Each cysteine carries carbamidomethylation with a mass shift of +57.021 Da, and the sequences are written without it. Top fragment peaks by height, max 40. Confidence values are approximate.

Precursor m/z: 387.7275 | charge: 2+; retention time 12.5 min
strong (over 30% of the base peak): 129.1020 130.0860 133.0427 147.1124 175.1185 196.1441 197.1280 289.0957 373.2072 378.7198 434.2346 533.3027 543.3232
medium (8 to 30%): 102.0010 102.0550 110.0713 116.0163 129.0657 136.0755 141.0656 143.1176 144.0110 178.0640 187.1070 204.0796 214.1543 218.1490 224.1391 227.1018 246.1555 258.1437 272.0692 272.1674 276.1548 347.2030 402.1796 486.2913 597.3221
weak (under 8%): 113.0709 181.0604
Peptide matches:
1. QIVSTAR	0.99
Modified residues: none | Elemental formula: C32H59N11O11 | Monoisotopic mass: 773.4396 Da | Precursor error: +1.2 ppm | Measured neutral mass: 773.440 Da
Annotation:
175.1185  y(1)
214.1543  a(2)
224.1391  b(2)-H2O
246.1555  y(2)
347.2030  y(3)
378.7198  precursor-H2O²⁺
434.2346  y(4)
533.3027  y(5)

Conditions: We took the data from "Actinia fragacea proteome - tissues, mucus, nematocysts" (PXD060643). Species of origin: Actinia fragacea. The sample: material: nematocysts; extract: SDT buffer protein extract, trypsin digest. The proteins were cleaved with trypsin. The instrument was Q Exactive HF.